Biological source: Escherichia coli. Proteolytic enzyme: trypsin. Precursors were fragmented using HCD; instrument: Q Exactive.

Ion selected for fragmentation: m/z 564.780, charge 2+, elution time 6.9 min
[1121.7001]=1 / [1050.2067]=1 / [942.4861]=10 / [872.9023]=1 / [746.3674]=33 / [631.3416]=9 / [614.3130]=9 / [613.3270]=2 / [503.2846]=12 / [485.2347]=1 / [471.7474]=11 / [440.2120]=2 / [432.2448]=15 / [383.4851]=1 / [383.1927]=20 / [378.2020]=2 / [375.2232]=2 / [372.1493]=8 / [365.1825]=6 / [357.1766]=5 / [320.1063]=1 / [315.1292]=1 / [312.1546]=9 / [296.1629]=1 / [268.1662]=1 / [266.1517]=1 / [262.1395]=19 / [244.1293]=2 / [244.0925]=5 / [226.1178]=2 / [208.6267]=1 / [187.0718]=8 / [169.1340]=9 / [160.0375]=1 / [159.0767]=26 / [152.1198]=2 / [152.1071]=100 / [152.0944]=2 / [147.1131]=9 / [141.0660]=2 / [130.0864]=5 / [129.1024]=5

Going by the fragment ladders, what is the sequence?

The precursor ion (m/z 564.780, charge 2+) has a neutral mass of 1127.545 Da.

y-ion ladder, read starting at the C-terminus, from H2O plus a proton (19.018):
y1 147.1131: +128.0953 = K
y2 262.1395: +115.0264 = D
y3 375.2232: +113.0837 = L/I
y4 432.2448: +57.0216 = G
y5 503.2846: +71.0398 = A
y6 631.3416: +128.0570 = Q
y7 746.3674: +115.0258 = D
y(n) 942.4861: +196.1187 = a gap that could be P + V
Beyond the last y ion, up to the whole peptide (MH+): 186.07 = a gap that could be W, or A + D, or E + G

Reading the b ions from the N-terminus, with a proton (1.007) as the start:
b(n) 187.0718: +186.0645 = a gap that could be W, or A + D, or E + G
b(n) 383.1927: +196.1209 = a gap that could be P + V

These singly charged ions give only part of the sequence: (186.0645 Da)(196.1209 Da)DQAGLDK. Read L as L or I.

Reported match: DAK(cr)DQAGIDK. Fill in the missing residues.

186.0645 = DA (calculated 186.064)
196.1209 = K(cr) (calculated 196.121)
Its calculated mass is 1127.546 Da, and the precursor gives 1127.545.

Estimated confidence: almost certain, 99%
Ions assigned: y7 746.3674; a2 159.0767; b3 383.1927; y2 262.1395; y4 432.2448; y5 503.2846; y8^2 471.7474; y8 942.4861; y1 147.1131; y6 631.3416; y6-17 614.3130; internal K(cr)D 312.1546; b2 187.0718; internal DQAG 372.1493; b3-18 365.1825; internal DQ 244.0925; y1-18 129.1024; internal AGID 357.1766; y1-17 130.0864; y2-18 244.1293; y3 375.2232; internal K(cr)DQ 440.2120; y6-18 613.3270; internal AK(cr) 268.1662; internal DQA 315.1292